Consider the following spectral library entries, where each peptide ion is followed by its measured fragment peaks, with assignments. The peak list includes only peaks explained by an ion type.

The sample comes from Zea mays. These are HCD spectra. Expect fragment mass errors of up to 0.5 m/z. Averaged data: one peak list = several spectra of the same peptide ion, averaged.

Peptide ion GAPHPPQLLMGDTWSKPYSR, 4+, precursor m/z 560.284
	343.22 ... 8 [b7^2]
	363.10 ... 7 [b4]
	408.18 ... 3 [y3-NH3]
	460.17 ... 3 [b5]
	505.18 ... 5 [y4-NH3]
	522.18 ... 26 [y4]
	557.23 ... 9 [b6]
	570.41 ... 5 [y9^2]
	598.83 ... 19 [y10^2 or b12-H2O^2]
	657.36 ... 100 [a7]
	664.46 ... 53 [y11^2]
	685.33 ... 19 [b7]
	770.37 ... 9 [a8]
	798.35 ... 17 [b8]
	911.52 ... 5 [b9]
	923.34 ... 13 [y7]
	924.40 ... 6 [y7+i]
	938.67 ... 13 [y16^2]
Confidence: 99%

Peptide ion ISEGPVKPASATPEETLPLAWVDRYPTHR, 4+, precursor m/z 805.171
	173.15 ... 6 [a2]
	175.09 ... 15 [y1]
	183.13 ... 6 [b2-H2O]
	201.16 ... 8 [b2]
	356.07 ... 14 [b7^2]
	415.34 ... 9 [y6^2]
	673.40 ... 5 [y5]
	694.41 ... 59 [y17^3 or b7-NH3]
	711.43 ... 8 [b7]
	756.09 ... 85 [y12^2]
	801.02 ... 10 [p-H2O^4]
	812.64 ... 18 [y13^2]
	829.46 ... 6 [y6]
	863.17 ... 34 [y14^2]
	927.72 ... 46 [y15^2]
	992.18 ... 36 [y16^2]
	1037.49 ... 11 [b11]
	1038.55 ... 6 [b11+i]
	1040.74 ... 100 [y17^2]
	1120.54 ... 6 [b12-H2O]
	1138.56 ... 14 [b12]
	1254.34 ... 17 [y22^2]
Confidence: 99%

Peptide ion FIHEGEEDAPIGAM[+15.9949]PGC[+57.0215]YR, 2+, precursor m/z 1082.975
	398.14 ... 100 [b3]
	399.14 ... 20 [b3+i]
	527.23 ... 41 [b4]
	652.28 ... 86 [y5]
	653.26 ... 30 [y5+i]
	842.26 ... 22 [b7]
	927.32 ... 26 [y8]
	928.32 ... 16 [y8+i]
	953.12 ... 82 [y17^2]
	957.42 ... 49 [b8]
	958.34 ... 19 [b8+i]
	1009.52 ... 7 [y18^2]
	1010.35 ... 8 [b9-H2O]
	1073.54 ... 91 [p-H2O^2]
	1137.46 ... 54 [y10]
	1138.47 ... 33 [y10+i]
	1208.54 ... 27 [y11]
	1209.51 ... 17 [y11+i]
	1238.51 ... 12 [b11]
	1323.62 ... 14 [y12]
	1452.60 ... 46 [y13]
	1453.65 ... 28 [y13+i]
	1638.80 ... 12 [y15]
Confidence: 99%

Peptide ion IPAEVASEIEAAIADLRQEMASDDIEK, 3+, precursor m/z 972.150
	147.27 ... 12 [y1]
	183.30 ... 15 [a2]
	211.35 ... 17 [b2]
	258.31 ... 15 [y2-H2O]
	276.31 ... 14 [y2]
	282.33 ... 10 [b3]
	389.41 ... 18 [y3]
	411.37 ... 25 [b4]
	482.43 ... 15 [a5]
	504.41 ... 17 [y4]
	510.44 ... 13 [b5]
	581.51 ... 7 [b6]
	601.47 ... 7 [y5-H2O]
	706.53 ... 9 [y6]
	718.20 ... 30 [y12^2]
	777.51 ... 7 [y7]
	797.53 ... 10 [b8]
	811.27 ... 7 [y14^2]
	867.75 ... 7 [y15^2]
	903.25 ... 9 [y16^2]
	908.53 ... 7 [y8]
	934.56 ... 8 [y26^3]
	938.88 ... 22 [y17^2]
	1003.36 ... 31 [y18^2]
	1059.91 ... 34 [y19^2]
	1124.43 ... 23 [y20^2]
	1167.97 ... 73 [y21^2]
	1194.44 ... 9 [y22-H2O^2]
	1203.49 ... 100 [y22^2]
	1253.02 ... 43 [y23^2]
	1317.55 ... 26 [y24^2]
	1353.05 ... 36 [y25^2]
	1401.60 ... 10 [y26^2]
	1434.82 ... 16 [y12]
	1435.81 ... 11 [y12+i]
	1620.87 ... 9 [y14]
	1621.86 ... 7 [y14+i]
Confidence: 99%

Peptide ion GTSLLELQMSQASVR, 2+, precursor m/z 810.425
	157.17 ... 7 [y1-H2O]
	341.24 ... 31 [b4-H2O]
	432.36 ... 20 [y4]
	583.45 ... 19 [b6-H2O]
	647.46 ... 54 [y6]
	648.44 ... 23 [y6+i]
	696.53 ... 10 [b7-H2O]
	714.49 ... 7 [b7]
	778.51 ... 75 [y7]
	779.49 ... 34 [y7+i]
	906.55 ... 100 [y8]
	907.54 ... 51 [y8+i]
	1002.55 ... 16 [y9-NH3]
	1019.63 ... 89 [y9]
	1020.59 ... 58 [y9+i]
	1130.67 ... 11 [y10-H2O]
	1131.67 ... 15 [y10-NH3]
	1132.68 ... 6 [y10-NH3+i]
	1148.65 ... 99 [y10]
	1149.63 ... 72 [y10+i]
	1261.76 ... 48 [y11]
	1262.76 ... 29 [y11+i]
Confidence: 99%